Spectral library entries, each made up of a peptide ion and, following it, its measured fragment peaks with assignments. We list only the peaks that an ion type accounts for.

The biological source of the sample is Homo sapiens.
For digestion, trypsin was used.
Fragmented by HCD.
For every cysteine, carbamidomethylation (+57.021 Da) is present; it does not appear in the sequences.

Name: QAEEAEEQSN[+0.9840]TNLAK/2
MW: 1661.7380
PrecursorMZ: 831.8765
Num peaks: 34
101.071 11 a1
102.055 69 immonium E
129.102 53 y1-H2O
130.087 11 y1-NH3
147.113 17 y1
172.108 19 a2
182.092 18 b2-H2O
183.078 23 b2-NH3
185.127 17 LA internal
200.103 35 b2
201.086 17 AE internal
217.081 17 N[+0.9840]T internal
218.150 21 y2
231.098 10 EE-CO internal
241.082 58 EE-H2O internal
259.093 62 EE internal
312.119 78 b3-NH3
329.145 16 b3
330.131 21 AEE internal
440.179 13 b4-H2O
441.163 52 b4-NH3
445.276 15 y4
458.186 17 b4
512.198 20 b5-NH3
546.323 88 y5
640.259 12 b6-H2O
641.246 13 b6-NH3
661.350 35 y6
748.387 67 y7
822.866 100 prec-H2O++
859.409 15 y8-NH3
1005.476 41 y9
1099.409 15 b10-H2O
1134.523 57 y10
Posterior probability: 99%

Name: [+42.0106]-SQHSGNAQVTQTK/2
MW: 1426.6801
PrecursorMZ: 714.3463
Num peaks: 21
110.071 40 immonium H
147.112 10 y1
230.114 13 a2
240.097 33 b2-H2O
248.159 32 y2
258.107 23 b2
376.219 10 y3
395.166 31 b3
426.679 9 b8++
464.188 10 b4-H2O
477.265 40 y4
576.328 10 y5
585.794 77 y11++
641.310 11 y12-NH3++
641.809 16 y12-NH3++ isotope
705.339 100 prec-H2O++
852.353 18 b8
946.494 42 y9
951.431 13 b9
1033.524 86 y10
1170.578 60 y11
Posterior probability: 99%

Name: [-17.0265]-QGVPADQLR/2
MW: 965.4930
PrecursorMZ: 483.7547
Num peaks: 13
158.092 2 y1-NH3
169.062 2 b2
175.120 15 y1
240.135 10 a3
284.128 4 PAD internal
288.203 3 y2
341.185 2 y6-H2O++
350.194 100 y6++
365.183 2 b4
416.264 12 y3
531.291 31 y4
602.328 42 y5
699.380 40 y6
Posterior probability: 99%